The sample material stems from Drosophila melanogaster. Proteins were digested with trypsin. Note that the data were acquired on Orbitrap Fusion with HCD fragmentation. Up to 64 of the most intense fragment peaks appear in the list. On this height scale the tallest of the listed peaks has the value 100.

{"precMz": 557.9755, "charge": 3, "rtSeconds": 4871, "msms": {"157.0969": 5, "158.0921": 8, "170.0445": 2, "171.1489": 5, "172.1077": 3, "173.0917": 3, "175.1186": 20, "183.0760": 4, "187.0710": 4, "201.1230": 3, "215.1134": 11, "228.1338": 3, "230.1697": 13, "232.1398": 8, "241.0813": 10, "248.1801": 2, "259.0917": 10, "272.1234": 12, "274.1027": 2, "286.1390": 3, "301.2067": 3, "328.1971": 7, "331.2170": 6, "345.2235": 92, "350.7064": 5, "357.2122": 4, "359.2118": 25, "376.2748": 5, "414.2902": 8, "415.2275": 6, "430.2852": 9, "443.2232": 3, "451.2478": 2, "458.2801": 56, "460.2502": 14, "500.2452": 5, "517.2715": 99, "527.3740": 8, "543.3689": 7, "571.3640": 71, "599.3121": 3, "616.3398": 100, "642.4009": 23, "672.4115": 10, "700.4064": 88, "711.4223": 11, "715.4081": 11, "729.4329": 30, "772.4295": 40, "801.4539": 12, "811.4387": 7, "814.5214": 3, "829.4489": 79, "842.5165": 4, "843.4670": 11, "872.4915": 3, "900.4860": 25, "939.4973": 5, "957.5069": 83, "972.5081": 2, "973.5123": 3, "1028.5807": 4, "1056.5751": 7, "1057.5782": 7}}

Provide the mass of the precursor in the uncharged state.
The calculation (m/z − 1.00728) × 3 returns 1670.905 Da.

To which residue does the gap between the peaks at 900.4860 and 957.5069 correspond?
The gap amounts to 57.0209; the matching residue is glycine (G) at residue mass 57.0215.

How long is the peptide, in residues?
The peptide is 14 residues long.

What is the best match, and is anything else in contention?
- (+229.16)-EVLEEAGVVGDLGR	firm, 99%

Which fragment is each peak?
internal GV 157.0969
y1-NH3 158.0921
y1 175.1186
y2-NH3 215.1134
internal AGV 228.1338
cleaved tag 230.1697
y2 232.1398
internal EE-H2O 241.0813
internal EE 259.0917
internal VGD 272.1234
internal GDL 286.1390
y3-NH3 328.1971
a1 331.2170
y3 345.2235
b1 359.2118
a2 430.2852
y4-NH3 443.2232
b2 458.2801
y4 460.2502
y5-NH3 500.2452
y5 517.2715
a3 543.3689
b3 571.3640
y6-NH3 599.3121
y6 616.3398
a4 672.4115
b4 700.4064
y7 715.4081
y8 772.4295
a5 801.4539
b5-H2O 811.4387
b5 829.4489
y9 843.4670
a6 872.4915
b6 900.4860
b7-H2O 939.4973
b7 957.5069
y10 972.5081
y10 M+1 973.5123
a8 1028.5807
b8 1056.5751
b8 M+1 1057.5782

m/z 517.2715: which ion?
mz=517.2715; ion=y5; description=the last 5 residues (GDLGR), charge 1+

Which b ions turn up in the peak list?
b1, b2, b3, b4, b5, b6, b7 and b8.